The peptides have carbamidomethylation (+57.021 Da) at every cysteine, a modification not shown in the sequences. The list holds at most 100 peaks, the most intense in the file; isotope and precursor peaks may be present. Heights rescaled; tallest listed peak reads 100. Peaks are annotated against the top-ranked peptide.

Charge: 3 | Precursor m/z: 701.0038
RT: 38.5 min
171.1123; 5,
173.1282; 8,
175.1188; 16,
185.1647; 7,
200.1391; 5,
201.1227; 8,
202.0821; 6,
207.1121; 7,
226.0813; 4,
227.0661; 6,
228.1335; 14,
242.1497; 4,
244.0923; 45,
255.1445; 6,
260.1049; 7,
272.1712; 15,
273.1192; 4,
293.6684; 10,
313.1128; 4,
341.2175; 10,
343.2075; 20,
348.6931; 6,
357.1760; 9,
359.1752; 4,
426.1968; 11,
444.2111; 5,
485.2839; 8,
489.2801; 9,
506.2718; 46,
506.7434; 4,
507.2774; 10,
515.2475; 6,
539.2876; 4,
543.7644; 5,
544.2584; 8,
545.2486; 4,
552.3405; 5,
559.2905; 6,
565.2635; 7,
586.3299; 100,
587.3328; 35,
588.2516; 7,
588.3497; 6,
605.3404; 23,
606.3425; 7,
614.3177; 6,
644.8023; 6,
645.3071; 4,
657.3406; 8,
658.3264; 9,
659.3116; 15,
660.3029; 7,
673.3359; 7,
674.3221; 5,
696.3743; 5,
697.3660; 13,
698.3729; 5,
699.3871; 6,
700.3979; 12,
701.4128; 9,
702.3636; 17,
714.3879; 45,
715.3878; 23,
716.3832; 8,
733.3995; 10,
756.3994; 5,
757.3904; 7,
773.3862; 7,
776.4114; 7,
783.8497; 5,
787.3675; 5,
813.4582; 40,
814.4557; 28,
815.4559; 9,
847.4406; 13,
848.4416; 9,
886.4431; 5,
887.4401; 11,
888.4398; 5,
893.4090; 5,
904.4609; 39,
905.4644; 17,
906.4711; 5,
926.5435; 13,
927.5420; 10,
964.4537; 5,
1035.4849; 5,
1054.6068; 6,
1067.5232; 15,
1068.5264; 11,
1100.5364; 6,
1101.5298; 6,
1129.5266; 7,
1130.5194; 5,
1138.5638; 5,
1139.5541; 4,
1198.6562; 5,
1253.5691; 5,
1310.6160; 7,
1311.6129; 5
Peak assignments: y1 = 175.12 | y2 = 272.17 | y3 = 343.21 | y4 = 506.27 | y5 = 605.34 | y6 = 733.40 | y7 = 847.44 | y8 = 904.46 | y9 = 1067.52 | y10 = 1138.56 | y12 = 1310.62 | b2 = 244.09 | b3 = 357.18 | b4 = 444.21 | y2-NH3 = 255.14 | y8-NH3 = 887.44 | b2-H2O = 226.08 | b2-NH3 = 227.07 | b4-H2O = 426.20 | b5-H2O = 539.29 | b7-H2O = 773.39 | y4 13C = 507.28 | y5 13C = 606.34 | y7 13C = 848.44 | y8-NH3 13C = 888.44 | y8 13C = 905.46 | y8 13C2 = 906.47 | y9 13C = 1068.53 | y12 13C = 1311.61
Assignment: DQISLSFGDAYGNQVYAPR
Reliability: high, 99%
Competing matches: -
PTMs: none | Calculated mass: 2099.9912 Da | Precursor error: -0.8 ppm | Explained intensity: 35% | Bonds covered: 14 of 18 | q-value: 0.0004 | Order not fixed by the main ion series: D1-Q2, L5-F7, G8-D9

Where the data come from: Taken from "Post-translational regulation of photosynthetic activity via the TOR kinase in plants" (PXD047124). The sample comes from Nicotiana benthamiana. Experimental condition: material: leaf; treatment: AZD-8055 (TOR inhibitor); dose: 10 µM. The proteins were cleaved with trypsin. Mass spectrometer Q Exactive, fragmentation HCD.